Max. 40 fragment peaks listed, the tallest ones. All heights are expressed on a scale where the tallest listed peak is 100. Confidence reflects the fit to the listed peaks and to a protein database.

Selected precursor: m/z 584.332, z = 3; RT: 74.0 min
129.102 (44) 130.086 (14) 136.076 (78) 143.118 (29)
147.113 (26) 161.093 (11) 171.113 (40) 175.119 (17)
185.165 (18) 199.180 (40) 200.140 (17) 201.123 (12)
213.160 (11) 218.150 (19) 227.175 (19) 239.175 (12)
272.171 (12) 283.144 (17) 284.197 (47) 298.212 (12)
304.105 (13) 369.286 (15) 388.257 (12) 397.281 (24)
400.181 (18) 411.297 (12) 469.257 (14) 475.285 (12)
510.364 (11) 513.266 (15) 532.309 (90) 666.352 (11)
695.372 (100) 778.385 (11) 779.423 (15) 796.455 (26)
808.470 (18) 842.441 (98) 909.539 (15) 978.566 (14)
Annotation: 147.113 -> y1+; 218.150 -> y2+; 388.257 -> y4+; 475.285 -> y5+; 532.309 -> y6+; 695.372 -> y7+; 842.441 -> y8+; 171.113 -> b2+; 284.197 -> b3+; 397.281 -> b4+; 510.364 -> b5+; 796.455 -> b8+; 909.539 -> b9+; 129.102 -> y1-H2O+; 130.086 -> y1-NH3+; 200.140 -> y2-H2O+; 201.123 -> y2-NH3+; 469.257 -> y9-H2O++; 779.423 -> b8-NH3+; 143.118 -> a2+; 369.286 -> a4+; 199.180 -> internal LI-CO; 227.175 -> internal LI; 298.212 -> internal ALI; 400.181 -> internal LGDN; 411.297 -> internal ALIL; 136.076 -> imm. Y
Putative peptide: VALILGDNIFYGSGLAK
Confidence in the match: almost certain
Competing matches: -
Mods: none
Chemical formula: C82H131N19O23
Theoretical neutral mass: 1749.9665 Da
Bonds covered: 12 of 16
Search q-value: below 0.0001

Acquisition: Material from Maribacter sp. MAR_2009_72 was analysed. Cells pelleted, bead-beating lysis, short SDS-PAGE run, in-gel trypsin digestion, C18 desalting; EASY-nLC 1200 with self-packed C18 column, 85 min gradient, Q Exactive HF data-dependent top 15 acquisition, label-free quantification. The sample: strain: MAR_2009_72 (DSM 29384); material: cells; medium: HaHa_100V with 0.3 g/L casamino acids; treatment: galactose; dose: 2 g/L; time: harvest at OD600 0.25. Digested with trypsin. Instrument used: Q Exactive HF. Fragmentation used: HCD.